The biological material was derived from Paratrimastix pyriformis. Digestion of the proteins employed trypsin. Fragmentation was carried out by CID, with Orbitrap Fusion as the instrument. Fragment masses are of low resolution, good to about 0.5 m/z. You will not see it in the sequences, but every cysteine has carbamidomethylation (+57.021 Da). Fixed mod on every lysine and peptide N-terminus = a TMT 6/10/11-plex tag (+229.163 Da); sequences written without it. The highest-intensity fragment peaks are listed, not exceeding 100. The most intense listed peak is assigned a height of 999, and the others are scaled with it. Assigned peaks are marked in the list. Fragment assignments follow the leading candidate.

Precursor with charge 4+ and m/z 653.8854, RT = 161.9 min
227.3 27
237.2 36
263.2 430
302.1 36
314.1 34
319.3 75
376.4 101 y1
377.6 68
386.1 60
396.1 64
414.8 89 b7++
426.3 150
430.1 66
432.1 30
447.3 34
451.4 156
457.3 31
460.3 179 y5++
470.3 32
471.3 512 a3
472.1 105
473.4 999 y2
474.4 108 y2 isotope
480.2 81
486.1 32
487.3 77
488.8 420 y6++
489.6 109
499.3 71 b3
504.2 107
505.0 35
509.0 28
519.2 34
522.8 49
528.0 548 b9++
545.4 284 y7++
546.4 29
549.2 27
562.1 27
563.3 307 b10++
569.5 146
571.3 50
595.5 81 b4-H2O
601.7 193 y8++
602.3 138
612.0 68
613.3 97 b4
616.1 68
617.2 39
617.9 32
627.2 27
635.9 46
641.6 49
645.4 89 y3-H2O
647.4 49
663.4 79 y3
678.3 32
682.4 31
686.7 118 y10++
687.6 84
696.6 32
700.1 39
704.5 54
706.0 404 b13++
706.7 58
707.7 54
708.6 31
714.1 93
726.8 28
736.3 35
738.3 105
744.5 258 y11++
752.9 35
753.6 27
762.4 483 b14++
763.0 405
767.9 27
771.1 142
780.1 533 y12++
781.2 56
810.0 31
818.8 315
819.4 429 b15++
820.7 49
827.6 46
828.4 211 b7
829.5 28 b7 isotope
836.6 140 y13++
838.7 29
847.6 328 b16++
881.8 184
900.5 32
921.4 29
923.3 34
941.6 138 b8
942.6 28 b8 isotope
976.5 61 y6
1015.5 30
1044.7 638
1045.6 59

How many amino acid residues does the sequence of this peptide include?
Peptide length = 21 residues.

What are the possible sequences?
1. GVINSAGLLADGLLLGQQW[Trp->Kynurenin]PK [90%]

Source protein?
Narbonolide/10-deoxymethynolide synthase PikA1 (PAPYR_8948, A0ABQ8U9J5), residues 4828 to 4848.

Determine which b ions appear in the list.
b3, b4, b7, b8, b9, b10, b13, b14, b15 and b16.